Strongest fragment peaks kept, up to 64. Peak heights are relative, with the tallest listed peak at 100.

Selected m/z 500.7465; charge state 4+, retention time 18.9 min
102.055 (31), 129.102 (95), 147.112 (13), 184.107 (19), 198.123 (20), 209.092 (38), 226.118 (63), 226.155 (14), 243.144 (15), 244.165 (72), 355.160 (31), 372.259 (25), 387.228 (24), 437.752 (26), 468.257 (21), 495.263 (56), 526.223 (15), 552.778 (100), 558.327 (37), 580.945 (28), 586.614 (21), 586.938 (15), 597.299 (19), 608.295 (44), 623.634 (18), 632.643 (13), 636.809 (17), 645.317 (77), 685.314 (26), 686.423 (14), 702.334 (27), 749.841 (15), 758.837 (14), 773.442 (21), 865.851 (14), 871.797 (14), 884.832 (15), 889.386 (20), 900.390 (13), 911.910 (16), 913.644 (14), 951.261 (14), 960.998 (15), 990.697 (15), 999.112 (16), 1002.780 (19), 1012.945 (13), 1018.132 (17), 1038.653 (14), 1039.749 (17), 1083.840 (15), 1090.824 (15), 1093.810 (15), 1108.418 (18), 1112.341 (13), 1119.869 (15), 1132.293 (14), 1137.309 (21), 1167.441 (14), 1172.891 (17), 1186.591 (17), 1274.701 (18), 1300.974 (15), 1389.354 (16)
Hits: {"NKPQENGQDDTSKADKPK": "99%"}
Modified residues: none | Molecular formula: C81H134N26O33 | Share of listed intensity explained: 57% | Source protein: Polycomb group RING finger protein 5 (PCGF5, Q86SE9) | Protein positions: 101-118 | Order taken from the database: N1-K2, P3-Q4, G7-Q8, A14-D15
Ions assigned: 147.112 -> y1, 244.165 -> y2, 372.259 -> y3, 558.327 -> y5, 686.423 -> y6, 773.442 -> y7, 387.228 -> y7++, 437.752 -> y8++, 495.263 -> y9++, 552.778 -> y10++, 645.317 -> y12++, 702.334 -> y13++, 586.614 -> y16+++, 243.144 -> b2, 468.257 -> b4, 597.299 -> b5, 129.102 -> y1-H2O, 226.155 -> y2-H2O, 608.295 -> y11-NH3++, 636.809 -> y12-NH3++, 226.118 -> b2-NH3, 355.160 -> PQE internal, 526.223 -> PQENG internal, 102.055 -> imm. E

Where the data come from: The sample derives from Homo sapiens. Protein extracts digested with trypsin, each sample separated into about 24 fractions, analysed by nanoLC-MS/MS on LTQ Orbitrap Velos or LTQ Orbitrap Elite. The peptides come from proteins digested with trypsin. Peptides were fragmented with HCD.